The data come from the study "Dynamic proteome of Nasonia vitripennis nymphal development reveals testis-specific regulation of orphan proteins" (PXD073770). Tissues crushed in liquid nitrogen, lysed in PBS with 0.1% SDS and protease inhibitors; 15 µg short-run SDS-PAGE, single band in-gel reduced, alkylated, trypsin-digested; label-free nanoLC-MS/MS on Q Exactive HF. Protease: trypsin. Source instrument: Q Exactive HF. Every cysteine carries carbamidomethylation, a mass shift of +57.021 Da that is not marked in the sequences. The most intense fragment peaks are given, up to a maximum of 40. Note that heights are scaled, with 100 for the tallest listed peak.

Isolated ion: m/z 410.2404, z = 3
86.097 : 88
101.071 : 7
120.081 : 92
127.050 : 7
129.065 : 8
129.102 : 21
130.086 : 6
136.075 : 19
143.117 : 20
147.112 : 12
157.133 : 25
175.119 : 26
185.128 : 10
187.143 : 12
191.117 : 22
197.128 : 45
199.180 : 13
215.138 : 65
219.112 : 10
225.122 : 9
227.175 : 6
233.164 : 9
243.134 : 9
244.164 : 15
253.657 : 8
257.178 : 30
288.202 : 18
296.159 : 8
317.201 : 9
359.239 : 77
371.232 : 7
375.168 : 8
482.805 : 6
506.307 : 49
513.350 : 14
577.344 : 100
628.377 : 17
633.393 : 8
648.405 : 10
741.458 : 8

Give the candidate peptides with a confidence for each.
M[Oxidation]NLLLDIRPK, 0.99

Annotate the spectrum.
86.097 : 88 imm(L/I)
101.071 : 7 unassigned
120.081 : 92 unassigned
127.050 : 7 unassigned
129.065 : 8 unassigned
129.102 : 21 y1-H2O
130.086 : 6 y1-NH3
136.075 : 19 unassigned
143.117 : 20 unassigned
147.112 : 12 y1
157.133 : 25 unassigned
175.119 : 26 unassigned
185.128 : 10 unassigned
187.143 : 12 unassigned
191.117 : 22 unassigned
197.128 : 45 unassigned
199.180 : 13 unassigned
215.138 : 65 unassigned
219.112 : 10 unassigned
225.122 : 9 unassigned
227.175 : 6 unassigned
233.164 : 9 unassigned
243.134 : 9 unassigned
244.164 : 15 y2
253.657 : 8 unassigned
257.178 : 30 y4++
288.202 : 18 unassigned
296.159 : 8 unassigned
317.201 : 9 unassigned
359.239 : 77 unassigned
371.232 : 7 y6++
375.168 : 8 b3
482.805 : 6 unassigned
506.307 : 49 unassigned
513.350 : 14 y4
577.344 : 100 unassigned
628.377 : 17 y5
633.393 : 8 unassigned
648.405 : 10 unassigned
741.458 : 8 y6

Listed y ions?
y1, y2, y4, y5 and y6.